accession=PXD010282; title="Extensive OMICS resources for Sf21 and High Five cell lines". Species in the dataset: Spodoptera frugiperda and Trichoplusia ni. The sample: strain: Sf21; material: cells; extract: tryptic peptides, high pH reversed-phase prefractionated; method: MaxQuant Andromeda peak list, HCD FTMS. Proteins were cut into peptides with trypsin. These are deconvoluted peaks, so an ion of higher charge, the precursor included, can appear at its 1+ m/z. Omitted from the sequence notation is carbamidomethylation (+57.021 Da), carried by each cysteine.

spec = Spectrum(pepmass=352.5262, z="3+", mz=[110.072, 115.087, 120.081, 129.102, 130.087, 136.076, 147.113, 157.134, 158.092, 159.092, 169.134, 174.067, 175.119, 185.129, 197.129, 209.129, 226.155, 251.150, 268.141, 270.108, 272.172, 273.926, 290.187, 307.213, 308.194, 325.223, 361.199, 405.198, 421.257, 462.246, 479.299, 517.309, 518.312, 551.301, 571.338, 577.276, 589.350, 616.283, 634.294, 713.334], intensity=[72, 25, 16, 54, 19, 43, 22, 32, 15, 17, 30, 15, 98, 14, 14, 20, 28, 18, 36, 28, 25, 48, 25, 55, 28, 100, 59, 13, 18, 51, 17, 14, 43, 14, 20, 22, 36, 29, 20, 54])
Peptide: KPVPGDTWR
Confidence: 99%
Chemical formula: C48H74N14O13; Theoretical neutral mass: 1054.5560 Da; Mass error: +0.7 ppm; Bond coverage: 7 of 8; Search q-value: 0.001; Neutral mass: 1054.557 Da
Annotated peaks:
ion	m/z
y1	175.119
y2	361.199
y3	462.246
y4	577.276
y5	634.294
b2	226.155
b3	325.223
b5	479.299
y1-NH3	158.092
y5-H2O	616.283
y6-H2O	713.334
b2-NH3	209.129
b3-H2O	307.213
b3-NH3	308.194
int PV-CO	169.134
int PV	197.129
int PGD	270.108
imm W	159.092